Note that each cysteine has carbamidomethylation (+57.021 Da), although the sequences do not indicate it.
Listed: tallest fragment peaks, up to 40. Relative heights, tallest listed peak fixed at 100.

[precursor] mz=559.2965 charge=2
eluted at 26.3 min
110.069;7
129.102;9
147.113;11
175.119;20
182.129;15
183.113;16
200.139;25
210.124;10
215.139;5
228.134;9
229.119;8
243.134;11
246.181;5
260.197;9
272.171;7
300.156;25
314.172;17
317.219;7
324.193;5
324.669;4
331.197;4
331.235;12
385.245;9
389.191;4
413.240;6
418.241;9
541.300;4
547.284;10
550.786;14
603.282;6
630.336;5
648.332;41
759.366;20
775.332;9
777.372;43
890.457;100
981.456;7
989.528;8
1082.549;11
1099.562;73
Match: QVLETEKDR (0.99)
Modified residues: none
Molecular formula: C46H80N14O18
Monoisotopic mass: 1116.5775 Da
Cleavages seen: 7 of 8
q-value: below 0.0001
Protein match: CHCH domain-containing protein (g.17533, A0A1B6GCQ6)
Position in protein: 72-80
Neutral mass: 1116.578 Da
Residues whose order the peaks leave open: K7-D8
Fragment matches: y1 175.119, y3 418.241, y4 547.284, y5 648.332, y5²⁺ 324.669, y6 777.372, y6²⁺ 389.191, y7 890.457, y8 989.528, b2 228.134, y6-H2O 759.366, b2-H2O 210.124, b3-NH3 324.193, a2 200.139, prec-NH3²⁺ 550.786, int(LE-CO) 215.139, int(LE) 243.134

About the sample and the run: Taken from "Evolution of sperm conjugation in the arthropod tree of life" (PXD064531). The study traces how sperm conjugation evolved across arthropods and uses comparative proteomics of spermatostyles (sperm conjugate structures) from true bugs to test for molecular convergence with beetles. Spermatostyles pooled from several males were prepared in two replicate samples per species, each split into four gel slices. Sample conditions: organism: Cuerna striata; material: spermatostyles (pooled from several males); extract: SDS-PAGE gel slice, in-gel tryptic digest; fraction: gel slice 4. The peptides come from proteins digested with trypsin. The instrument used was Orbitrap Fusion Lumos.